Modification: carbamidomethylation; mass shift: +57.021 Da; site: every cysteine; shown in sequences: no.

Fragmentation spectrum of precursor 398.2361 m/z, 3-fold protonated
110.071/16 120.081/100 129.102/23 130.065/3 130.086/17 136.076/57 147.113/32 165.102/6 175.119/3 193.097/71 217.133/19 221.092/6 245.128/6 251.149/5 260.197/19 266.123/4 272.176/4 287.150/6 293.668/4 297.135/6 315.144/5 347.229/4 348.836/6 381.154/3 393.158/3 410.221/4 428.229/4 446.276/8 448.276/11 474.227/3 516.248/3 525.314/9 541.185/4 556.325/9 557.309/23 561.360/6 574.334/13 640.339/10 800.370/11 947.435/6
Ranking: {"QKEFVITSLK": "near certain"}
Monoisotopic mass: 1191.6863 Da
Residues whose order the peaks leave open: Q1-V5
Assigned peaks: 120.081 [b2-H2O++], 129.102 [y1-H2O], 130.086 [y1-NH3], 147.113 [y1], 260.197 [y2], 272.176 [y5-H2O++], 347.229 [y3], 448.276 [y4], 516.248 [b4-NH3], 561.360 [y5]

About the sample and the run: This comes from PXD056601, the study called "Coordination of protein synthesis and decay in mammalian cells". The sample was prepared from Mus musculus. The proteins underwent trypsin digestion. Instrument: Orbitrap Exploris 480 (fragmentation by HCD).